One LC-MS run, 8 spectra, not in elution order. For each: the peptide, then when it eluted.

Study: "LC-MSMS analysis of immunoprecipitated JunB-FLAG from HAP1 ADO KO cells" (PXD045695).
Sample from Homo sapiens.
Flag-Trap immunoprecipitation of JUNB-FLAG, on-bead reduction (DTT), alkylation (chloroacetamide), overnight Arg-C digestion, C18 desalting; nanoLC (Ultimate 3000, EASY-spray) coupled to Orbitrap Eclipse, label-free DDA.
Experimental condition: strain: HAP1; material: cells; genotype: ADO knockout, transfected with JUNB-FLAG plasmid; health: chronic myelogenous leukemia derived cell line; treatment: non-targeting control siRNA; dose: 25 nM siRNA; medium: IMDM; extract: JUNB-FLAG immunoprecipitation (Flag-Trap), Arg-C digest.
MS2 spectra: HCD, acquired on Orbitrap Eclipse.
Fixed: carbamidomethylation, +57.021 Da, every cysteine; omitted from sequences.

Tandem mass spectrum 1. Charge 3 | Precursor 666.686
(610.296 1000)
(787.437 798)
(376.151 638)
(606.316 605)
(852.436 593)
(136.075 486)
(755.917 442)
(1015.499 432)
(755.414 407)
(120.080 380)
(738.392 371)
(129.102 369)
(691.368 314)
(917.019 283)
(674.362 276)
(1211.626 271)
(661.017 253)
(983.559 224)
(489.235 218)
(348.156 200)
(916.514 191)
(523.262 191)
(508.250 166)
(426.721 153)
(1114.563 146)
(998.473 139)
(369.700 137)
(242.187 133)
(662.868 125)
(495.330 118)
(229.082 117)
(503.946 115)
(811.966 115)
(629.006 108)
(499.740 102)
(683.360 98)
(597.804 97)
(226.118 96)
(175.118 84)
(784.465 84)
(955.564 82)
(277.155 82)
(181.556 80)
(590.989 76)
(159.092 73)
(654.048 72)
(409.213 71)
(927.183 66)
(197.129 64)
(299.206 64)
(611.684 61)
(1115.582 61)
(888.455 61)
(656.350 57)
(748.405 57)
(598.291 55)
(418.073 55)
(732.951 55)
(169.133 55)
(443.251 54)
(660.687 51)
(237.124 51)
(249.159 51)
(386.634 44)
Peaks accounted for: y(1) +R at 175.118, y(4) +NFS at 523.262, y(5) +S at 610.296, y(6) +K at 738.392, y(6)++ at 369.700, y(7) +N at 852.436, y(7)++ at 426.721, y(8) +Y at 1015.499, y(8)++ at 508.250, y(9) +V at 1114.563, y(10) +P at 1211.626, y(10)++ at 606.316, y(12)++ +GL at 691.368, y(13)++ +K at 755.414, y(14)++ +L at 811.966, y(16)+++ +DF at 629.006, b(2) +[+42.0106]-AD at 229.082, b(3) +F at 376.151, b(4) +L at 489.235, b(6) +KG at 674.362, b(7) +L at 787.437, b(9) +PV at 983.559, y(8)-NH3 at 998.473, y(8)-NH3++ at 499.740, y(10)-NH3++ at 597.804, b(6)-H2O at 656.350, a(3) at 348.156, a(9) at 955.564, precursor-H2O+++ at 660.687, precursor-NH3+++ at 661.017, int(PV-CO) at 169.133, int(PV) at 197.129, int(LK) at 242.187, int(LKG) at 299.206, immonium F at 120.080, immonium Y at 136.075, y(13)++ 13C at 755.917
Hits:
  [+42.0106]-ADFLKGLPVYNKSNFSR: 99%
Elution time: 62.4 minutes

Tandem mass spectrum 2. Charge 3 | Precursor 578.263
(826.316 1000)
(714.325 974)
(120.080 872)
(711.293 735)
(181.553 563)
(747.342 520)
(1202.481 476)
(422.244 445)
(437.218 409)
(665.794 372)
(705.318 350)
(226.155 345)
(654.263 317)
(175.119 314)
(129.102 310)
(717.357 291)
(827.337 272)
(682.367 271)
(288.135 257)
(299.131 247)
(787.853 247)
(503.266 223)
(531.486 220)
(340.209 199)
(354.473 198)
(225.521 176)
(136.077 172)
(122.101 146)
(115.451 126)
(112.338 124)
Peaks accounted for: y(1) +R at 175.119, y(3) +FD at 437.218, y(4)++ +C at 299.131, y(5) +G at 654.263, y(6) +G at 711.293, y(7) +D at 826.316, y(11) at 1202.481, y(12)++ +K at 665.794, y(13)++ +P at 714.325, y(14)++ +F at 787.853, y(13)-H2O++ at 705.318, b(3)-H2O at 288.135, int(PK) at 226.155, immonium F at 120.080, immonium Y at 136.077
Hits:
  ASFPKYGGVDGGCFDR: 99%
Elution time: 38.9 minutes

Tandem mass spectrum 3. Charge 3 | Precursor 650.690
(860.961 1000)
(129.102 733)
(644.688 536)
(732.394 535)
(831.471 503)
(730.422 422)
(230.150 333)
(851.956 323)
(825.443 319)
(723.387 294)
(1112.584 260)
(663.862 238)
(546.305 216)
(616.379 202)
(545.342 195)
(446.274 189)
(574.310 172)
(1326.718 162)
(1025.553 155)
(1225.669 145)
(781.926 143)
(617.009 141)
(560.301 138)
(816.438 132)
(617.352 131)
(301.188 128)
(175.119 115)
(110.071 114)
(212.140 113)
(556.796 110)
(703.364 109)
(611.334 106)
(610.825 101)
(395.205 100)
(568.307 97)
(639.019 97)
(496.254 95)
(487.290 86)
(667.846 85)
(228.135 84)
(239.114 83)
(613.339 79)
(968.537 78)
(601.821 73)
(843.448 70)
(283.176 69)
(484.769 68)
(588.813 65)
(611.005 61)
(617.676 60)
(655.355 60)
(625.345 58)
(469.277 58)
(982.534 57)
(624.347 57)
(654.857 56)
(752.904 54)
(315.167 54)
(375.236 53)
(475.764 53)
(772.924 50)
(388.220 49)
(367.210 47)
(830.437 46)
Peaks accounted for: y(1) +R at 175.119, y(3) +TV at 375.236, y(4) +A at 446.274, y(5) +V at 545.342, y(6) +A at 616.379, y(7) +N at 730.422, y(8) +T at 831.471, y(9) +H at 968.537, y(9)++ at 484.769, y(10) +G at 1025.553, y(11) +S at 1112.584, y(11)++ at 556.796, y(12) +L at 1225.669, y(12)++ at 613.339, y(13) +T at 1326.718, y(13)++ at 663.862, y(14)++ +H at 732.394, y(15)++ +V at 781.926, y(16)++ +S at 825.443, y(17)++ +A at 860.961, y(17)+++ at 574.310, y(18)+++ +K at 617.009, b(2) +TK at 230.150, b(3) +A at 301.188, b(4) +S at 388.220, b(5) +V at 487.290, b(6) +H at 624.347, b(10) at 982.534, b(11)++ +H at 560.301, b(12)++ +T at 610.825, b(13)++ +N at 667.846, b(14)++ +A at 703.364, b(15)++ +V at 752.904, y(9)-H2O++ at 475.764, y(13)-H2O++ at 654.857, y(14)-H2O++ at 723.387, y(15)-H2O++ at 772.924, y(16)-H2O++ at 816.438, y(17)-H2O++ at 851.956, b(2)-H2O at 212.140, b(3)-H2O at 283.176, b(5)-H2O at 469.277, b(12)-H2O++ at 601.821, b(17)-NH3++ at 830.437, precursor-H2O+++ at 644.688, int(HT) at 239.114, int(ASVH) at 395.205, immonium H at 110.071, y(13)-H2O++ 13C at 655.355
Hits:
  TKASVHTLSGHTNAVATVR: 99%
Elution time: 19.8 minutes

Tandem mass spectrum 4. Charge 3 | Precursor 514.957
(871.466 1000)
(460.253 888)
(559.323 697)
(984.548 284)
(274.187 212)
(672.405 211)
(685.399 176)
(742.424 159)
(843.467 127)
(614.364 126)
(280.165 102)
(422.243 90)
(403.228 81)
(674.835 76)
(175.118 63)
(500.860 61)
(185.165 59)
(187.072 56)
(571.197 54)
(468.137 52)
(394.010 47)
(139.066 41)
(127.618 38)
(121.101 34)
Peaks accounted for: y(1) +R at 175.118, y(2) +V at 274.187, y(3) +E at 403.228, y(4) +G at 460.253, y(5) +V at 559.323, y(5)++ at 280.165, y(6) +I at 672.405, b(6) at 614.364, b(7) +A at 685.399, b(8) +G at 742.424, b(9) +E at 871.466, b(10) +I at 984.548, a(9) at 843.467, int(GE) at 187.072
Hits:
  SSLRGLAGEIVGEVR: 99%
Elution time: 53.3 minutes

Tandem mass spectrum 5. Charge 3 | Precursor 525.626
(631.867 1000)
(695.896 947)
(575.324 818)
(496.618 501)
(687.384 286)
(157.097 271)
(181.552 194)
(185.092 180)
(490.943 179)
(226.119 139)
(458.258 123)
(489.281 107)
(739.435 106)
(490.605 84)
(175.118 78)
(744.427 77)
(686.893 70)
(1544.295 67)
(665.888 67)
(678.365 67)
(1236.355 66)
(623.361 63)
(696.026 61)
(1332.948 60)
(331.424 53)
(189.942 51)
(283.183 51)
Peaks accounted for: y(1) +R at 175.118, y(7)++ at 489.281, y(9)++ +TA at 575.324, y(10)++ +L at 631.867, y(11)++ +Q at 695.896, y(12)++ +P at 744.427, y(12)+++ at 496.618, b(2) +SP at 185.092, y(10)-NH3++ at 623.361, y(11)-H2O++ at 686.893, y(11)-NH3++ at 687.384, a(2) at 157.097, int(PQ) at 226.119
Hits:
  SPQLTAYREQLLR: 99%
Elution time: 40.1 minutes

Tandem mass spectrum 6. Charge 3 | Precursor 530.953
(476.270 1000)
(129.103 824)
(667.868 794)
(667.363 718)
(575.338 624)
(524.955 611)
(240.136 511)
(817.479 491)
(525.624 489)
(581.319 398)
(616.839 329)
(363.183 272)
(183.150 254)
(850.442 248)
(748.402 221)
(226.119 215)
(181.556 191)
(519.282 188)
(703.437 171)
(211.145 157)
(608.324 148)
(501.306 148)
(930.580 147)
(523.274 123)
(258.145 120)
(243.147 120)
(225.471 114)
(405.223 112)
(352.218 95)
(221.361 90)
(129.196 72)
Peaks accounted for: y(3) +MGR at 363.183, y(4) +L at 476.270, y(5) +V at 575.338, y(6) +K at 703.437, y(6)++ at 352.218, y(7) +N at 817.479, y(9)++ +AI at 501.306, y(10)++ +C at 581.319, y(11)++ +A at 616.839, y(12)++ +T at 667.363, b(2) +EK at 258.145, y(11)-NH3++ at 608.324, b(2)-H2O at 240.136, precursor-H2O+++ at 524.955, int(NK) at 243.147, y(12)++ 13C at 667.868
Hits:
  EKTACAINKVLMGR: 99%
Elution time: 32.2 minutes

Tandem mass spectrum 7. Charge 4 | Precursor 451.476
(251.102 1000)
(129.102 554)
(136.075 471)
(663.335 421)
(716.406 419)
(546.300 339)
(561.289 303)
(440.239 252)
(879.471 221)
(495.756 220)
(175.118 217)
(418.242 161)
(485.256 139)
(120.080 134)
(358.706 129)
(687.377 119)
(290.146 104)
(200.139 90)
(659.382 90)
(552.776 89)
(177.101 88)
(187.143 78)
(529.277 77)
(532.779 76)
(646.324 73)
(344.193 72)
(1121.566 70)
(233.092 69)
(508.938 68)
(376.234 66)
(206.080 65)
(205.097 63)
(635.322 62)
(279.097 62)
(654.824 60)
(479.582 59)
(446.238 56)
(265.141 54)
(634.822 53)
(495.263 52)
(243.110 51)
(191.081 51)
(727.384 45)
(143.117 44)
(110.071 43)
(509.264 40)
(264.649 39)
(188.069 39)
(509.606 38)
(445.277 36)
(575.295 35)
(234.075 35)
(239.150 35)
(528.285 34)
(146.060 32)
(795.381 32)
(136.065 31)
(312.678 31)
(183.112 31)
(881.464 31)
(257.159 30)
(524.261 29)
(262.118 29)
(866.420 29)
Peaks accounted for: y(1) +R at 175.118, y(2) +D at 290.146, y(3) +K at 418.242, y(4) +Q at 546.300, y(5) +I at 659.382, y(6) +G at 716.406, y(6)++ at 358.706, y(7) +Y at 879.471, y(7)++ at 440.239, y(9)++ +GQ at 532.779, y(10) +G at 1121.566, y(10)++ at 561.289, y(11)++ +F at 634.822, y(12)++ +G at 663.335, y(13)++ +K at 727.384, y(13)+++ at 485.256, y(14)+++ +A at 508.938, b(2) +DY at 279.097, y(4)-H2O at 528.285, y(4)-NH3 at 529.277, y(4)-H2O++ at 264.649, y(4)-NH3++ at 265.141, y(8)-H2O++ at 495.263, y(8)-NH3++ at 495.756, y(9)-NH3++ at 524.261, y(10)-NH3++ at 552.776, y(12)-NH3++ at 654.824, a(2) at 251.102, int(GF-CO) at 177.101, int(AK) at 200.139, int(GF) at 205.097, int(GGQ) at 243.110, int(QK) at 257.159, int(GFG) at 262.118, immonium F at 120.080, immonium Y at 136.075, y(11)++ 13C at 635.322
Hits:
  DYAKGFGGQYGIQKDR: 99%
Elution time: 30.1 minutes

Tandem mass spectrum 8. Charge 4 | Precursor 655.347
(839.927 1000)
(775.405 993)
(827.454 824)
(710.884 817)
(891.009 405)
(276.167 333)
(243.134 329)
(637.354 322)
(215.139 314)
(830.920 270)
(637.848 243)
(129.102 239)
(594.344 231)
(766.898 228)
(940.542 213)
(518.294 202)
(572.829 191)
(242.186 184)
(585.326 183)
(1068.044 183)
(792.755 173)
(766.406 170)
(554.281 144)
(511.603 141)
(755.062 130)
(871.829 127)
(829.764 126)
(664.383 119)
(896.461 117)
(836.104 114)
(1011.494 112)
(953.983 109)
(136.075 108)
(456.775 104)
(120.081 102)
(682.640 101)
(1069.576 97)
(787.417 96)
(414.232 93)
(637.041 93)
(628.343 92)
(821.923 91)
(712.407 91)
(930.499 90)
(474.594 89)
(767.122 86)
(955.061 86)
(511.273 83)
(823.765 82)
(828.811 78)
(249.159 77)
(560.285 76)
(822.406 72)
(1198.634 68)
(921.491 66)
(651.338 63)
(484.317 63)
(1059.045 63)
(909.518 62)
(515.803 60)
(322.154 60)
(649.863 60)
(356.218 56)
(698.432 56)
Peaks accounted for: y(2) +TR at 276.167, y(4) +LE at 518.294, y(8)++ at 515.803, y(9)++ +N at 572.829, y(10)++ +E at 637.354, y(11)++ +F at 710.884, y(12)++ +E at 775.405, y(13)++ +E at 839.927, y(13)+++ at 560.285, y(14)++ +I at 896.461, y(15)++ +D at 953.983, y(16)++ +D at 1011.494, y(17)++ +L at 1068.044, y(18)+++ +K at 755.062, y(19)+++ +L at 792.755, b(2) +LE at 243.134, b(3) +L at 356.218, b(4) +K at 484.317, b(7) +LDD at 827.454, b(7)++ at 414.232, b(8) +I at 940.542, b(9) +E at 1069.576, b(10) +E at 1198.634, y(10)-H2O++ at 628.343, y(12)-H2O++ at 766.406, y(12)-NH3++ at 766.898, y(13)-H2O++ at 830.920, y(17)-H2O++ at 1059.045, a(2) at 215.139, int(LK) at 242.186, immonium F at 120.081
Hits:
  LELKLDDIEEFENIRKDLETR: 99%
Elution time: 63.1 minutes